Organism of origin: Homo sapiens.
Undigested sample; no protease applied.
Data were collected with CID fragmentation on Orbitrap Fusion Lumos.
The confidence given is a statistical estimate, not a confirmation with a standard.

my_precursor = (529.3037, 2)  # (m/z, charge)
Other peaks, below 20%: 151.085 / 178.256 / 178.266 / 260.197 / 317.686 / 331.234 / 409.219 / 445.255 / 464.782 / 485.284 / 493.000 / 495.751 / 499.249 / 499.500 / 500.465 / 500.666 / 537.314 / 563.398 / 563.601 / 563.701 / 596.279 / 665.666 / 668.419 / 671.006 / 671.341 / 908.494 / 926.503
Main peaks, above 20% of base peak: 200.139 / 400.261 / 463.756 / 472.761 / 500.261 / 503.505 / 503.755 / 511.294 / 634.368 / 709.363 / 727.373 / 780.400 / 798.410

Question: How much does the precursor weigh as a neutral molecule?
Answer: 1056.593 Da, which is the difference m/z − 1.00728 multiplied by 2.

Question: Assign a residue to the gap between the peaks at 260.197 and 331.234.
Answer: It works out to 71.037, which fits alanine (A) (residue mass 71.037).

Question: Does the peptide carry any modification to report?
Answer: None to report.

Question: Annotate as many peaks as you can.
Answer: 260.197 = y2 +KI | 331.234 = y3 +A | 400.261 = y7²⁺ | 464.782 = y8²⁺ +E | 727.373 = b6 | 798.410 = b7 +A | 926.503 = b8 +K | 463.756 = b8²⁺ | 596.279 = b5-H2O | 709.363 = b6-H2O | 780.400 = b7-H2O | 908.494 = b8-H2O | 200.139 = AK internal

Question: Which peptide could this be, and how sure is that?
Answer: EEQRAIAKI (high)

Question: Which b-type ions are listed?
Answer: b6, b7 and b8.

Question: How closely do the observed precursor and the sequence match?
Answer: The calculated value is m/z 529.3037, and the resulting error is +0.1 ppm.